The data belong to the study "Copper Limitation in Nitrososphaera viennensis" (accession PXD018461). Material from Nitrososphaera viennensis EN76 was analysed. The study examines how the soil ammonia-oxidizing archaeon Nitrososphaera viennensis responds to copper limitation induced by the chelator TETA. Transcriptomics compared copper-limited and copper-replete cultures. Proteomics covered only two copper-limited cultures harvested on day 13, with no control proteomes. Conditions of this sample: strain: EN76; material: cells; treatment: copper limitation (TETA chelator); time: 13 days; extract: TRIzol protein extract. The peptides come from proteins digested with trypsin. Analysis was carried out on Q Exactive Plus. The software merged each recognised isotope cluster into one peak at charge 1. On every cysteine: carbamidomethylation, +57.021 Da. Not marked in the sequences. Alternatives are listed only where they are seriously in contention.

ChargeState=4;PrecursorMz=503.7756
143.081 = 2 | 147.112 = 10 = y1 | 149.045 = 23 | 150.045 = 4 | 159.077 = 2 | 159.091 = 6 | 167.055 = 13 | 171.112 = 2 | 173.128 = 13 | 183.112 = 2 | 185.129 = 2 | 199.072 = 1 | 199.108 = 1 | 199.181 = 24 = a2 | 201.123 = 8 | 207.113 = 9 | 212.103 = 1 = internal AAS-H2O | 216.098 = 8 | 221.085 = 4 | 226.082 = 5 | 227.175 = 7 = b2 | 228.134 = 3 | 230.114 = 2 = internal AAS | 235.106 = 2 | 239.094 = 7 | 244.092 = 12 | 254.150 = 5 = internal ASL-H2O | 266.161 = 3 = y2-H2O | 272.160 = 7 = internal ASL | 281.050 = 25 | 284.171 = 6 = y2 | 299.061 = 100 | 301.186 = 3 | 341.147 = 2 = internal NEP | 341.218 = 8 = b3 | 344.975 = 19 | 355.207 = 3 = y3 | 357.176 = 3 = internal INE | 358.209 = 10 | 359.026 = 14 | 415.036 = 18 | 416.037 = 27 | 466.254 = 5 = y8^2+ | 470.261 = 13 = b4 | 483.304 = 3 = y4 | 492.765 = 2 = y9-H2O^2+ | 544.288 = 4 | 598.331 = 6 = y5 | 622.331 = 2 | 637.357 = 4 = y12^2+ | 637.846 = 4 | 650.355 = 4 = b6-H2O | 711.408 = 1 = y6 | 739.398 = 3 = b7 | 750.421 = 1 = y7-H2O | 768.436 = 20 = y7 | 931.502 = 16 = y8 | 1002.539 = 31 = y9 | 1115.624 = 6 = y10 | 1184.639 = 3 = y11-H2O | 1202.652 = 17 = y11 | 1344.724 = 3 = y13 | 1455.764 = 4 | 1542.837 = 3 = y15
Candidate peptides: {"IINEPTAASLAYGLDKAHK": 0.99}
PTMs: none
Molecular formula: C90H146N24O28
Matched intensity: 38%
Backbone bonds with an ion: 16 of 18
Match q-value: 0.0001
Protein match: Chaperone protein DnaK (dnaK, A0A060HMF2)
Protein's organism: Nitrososphaera viennensis